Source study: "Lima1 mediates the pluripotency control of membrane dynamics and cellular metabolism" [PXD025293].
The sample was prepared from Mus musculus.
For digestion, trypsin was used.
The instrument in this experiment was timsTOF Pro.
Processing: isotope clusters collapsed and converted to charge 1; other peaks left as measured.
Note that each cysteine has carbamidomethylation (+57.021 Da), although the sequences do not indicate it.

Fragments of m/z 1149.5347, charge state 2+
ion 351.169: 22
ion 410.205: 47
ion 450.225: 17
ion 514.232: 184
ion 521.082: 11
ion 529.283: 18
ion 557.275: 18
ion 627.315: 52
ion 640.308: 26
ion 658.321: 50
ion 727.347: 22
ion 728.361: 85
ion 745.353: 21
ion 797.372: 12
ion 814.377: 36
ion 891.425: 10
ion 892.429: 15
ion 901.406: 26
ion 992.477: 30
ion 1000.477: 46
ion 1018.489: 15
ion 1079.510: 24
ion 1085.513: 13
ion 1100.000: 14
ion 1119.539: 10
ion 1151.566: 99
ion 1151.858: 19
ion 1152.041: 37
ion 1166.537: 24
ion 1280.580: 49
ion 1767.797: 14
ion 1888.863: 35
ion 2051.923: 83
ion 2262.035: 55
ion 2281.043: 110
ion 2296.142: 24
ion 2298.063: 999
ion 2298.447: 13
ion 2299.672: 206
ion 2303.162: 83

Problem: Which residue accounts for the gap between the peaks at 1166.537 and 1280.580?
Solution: A gap of 114.043 fits asparagine (N), residue mass 114.043.

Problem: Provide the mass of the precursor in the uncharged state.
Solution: 2297.055 Da, from (m/z − 1.00728) × 2.

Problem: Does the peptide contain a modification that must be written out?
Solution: Yes, the peptide carries oxidation on M18.

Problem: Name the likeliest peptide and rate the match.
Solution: VFYFTSSSVNSSTYTIYM(ox)GK (confidence 99%)

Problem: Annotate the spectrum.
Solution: 351.17 -> y3; 410.21 -> b3; 514.23 -> y4; 529.28 -> a4; 557.28 -> b4; 627.32 -> y5; 640.31 -> b5-H2O; 658.32 -> b5; 727.35 -> b6-H2O; 728.36 -> y6; 745.35 -> b6; 814.38 -> b7-H2O; 891.43 -> y7; 901.41 -> b8-H2O; 992.48 -> y8; 1000.48 -> b9-H2O; 1018.49 -> b9; 1079.51 -> y9; 1100.00 -> y19++; 1166.54 -> y10; 1280.58 -> y11; 1767.80 -> b16-NH3; 1888.86 -> y17; 2051.92 -> y18; 2298.06 -> p

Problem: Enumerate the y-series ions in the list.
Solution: y3, y4, y5, y6, y7, y8, y9, y10, y11, y17, y18 and y19.

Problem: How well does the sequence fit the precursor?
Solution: Theoretical m/z 1149.5354; mass error -0.6 ppm.

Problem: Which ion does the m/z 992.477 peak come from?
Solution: The peak at m/z 992.477 is y8: the last 8 residues (TYTIYMGK), charge 1+.

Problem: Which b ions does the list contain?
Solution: b3, b4, b5, b6 and b9.